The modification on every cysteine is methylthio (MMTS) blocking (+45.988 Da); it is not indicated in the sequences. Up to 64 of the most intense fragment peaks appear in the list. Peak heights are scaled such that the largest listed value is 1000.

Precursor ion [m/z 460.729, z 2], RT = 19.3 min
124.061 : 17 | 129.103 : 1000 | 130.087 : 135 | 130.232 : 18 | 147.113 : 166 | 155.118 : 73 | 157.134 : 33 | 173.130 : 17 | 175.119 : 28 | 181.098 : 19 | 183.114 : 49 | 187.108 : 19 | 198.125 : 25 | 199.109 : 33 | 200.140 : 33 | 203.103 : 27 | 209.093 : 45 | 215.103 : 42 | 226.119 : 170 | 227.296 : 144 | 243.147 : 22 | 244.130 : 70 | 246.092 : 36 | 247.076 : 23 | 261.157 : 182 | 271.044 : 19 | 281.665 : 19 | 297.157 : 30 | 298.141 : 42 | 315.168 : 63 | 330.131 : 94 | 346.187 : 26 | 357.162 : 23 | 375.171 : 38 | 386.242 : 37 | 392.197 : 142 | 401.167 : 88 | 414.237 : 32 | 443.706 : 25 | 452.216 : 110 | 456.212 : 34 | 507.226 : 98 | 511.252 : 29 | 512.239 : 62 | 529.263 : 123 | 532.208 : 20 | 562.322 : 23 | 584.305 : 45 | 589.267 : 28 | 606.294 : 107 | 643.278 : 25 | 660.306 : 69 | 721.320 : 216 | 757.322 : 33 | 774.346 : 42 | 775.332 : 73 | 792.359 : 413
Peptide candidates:
1. KADVDMNK [0.99]
Elemental formula: C37H65N11O14S
Calculated monoisotopic mass: 919.4433 Da
Cleavages seen: 7 of 7
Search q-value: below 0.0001
Neutral mass: 919.443 Da
Order taken from the database: none
Fragment ions: 129.103 = y1-H2O | 792.359 = y7 | 721.320 = y6 | 261.157 = y2 | 147.113 = y1 | 392.197 = y3 | 130.087 = y1-NH3 | 529.263 = b5 | 452.216 = precursor-NH3++ | 606.294 = y5 | 507.226 = y4 | 330.131 = int(DVD) | 401.167 = int(ADVD) | 775.332 = y7-NH3 | 244.130 = y2-NH3 | 660.306 = b6 | 315.168 = b3 | 512.239 = b5-NH3 | 183.114 = b2-NH3 | 298.141 = b3-NH3 | 215.103 = int(DV) | 774.346 = b7 | 375.171 = y3-NH3 | 386.242 = a4 | 246.092 = int(MN) | 200.140 = b2 | 199.109 = b4-NH3++ | 757.322 = b7-NH3 | 414.237 = b4 | 297.157 = b3-H2O | 511.252 = b5-H2O | 589.267 = y5-NH3 | 643.278 = b6-NH3 | 247.076 = int(DM) | 243.147 = y2-H2O | 187.108 = int(DV-CO)

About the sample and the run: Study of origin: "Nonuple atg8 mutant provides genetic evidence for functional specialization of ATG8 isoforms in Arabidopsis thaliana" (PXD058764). Sample origin: Arabidopsis thaliana. Seedlings in ½ MS or nitrogen-free ½ MS overnight, 50 µM biotin 1 h; streptavidin pull-down, on-bead trypsin digestion; nanoLC C18 120 min gradient, Orbitrap Exploris 480 DDA with FAIMS (CV −45/−60/−75 V). Recorded for this sample: strain: Col-0; material: seedlings, 7-day-old; extract: streptavidin pull-down of biotinylated proteins, on-bead trypsin digest. Protease: trypsin. Fragment spectra were generated by HCD and measured on Orbitrap Exploris 480.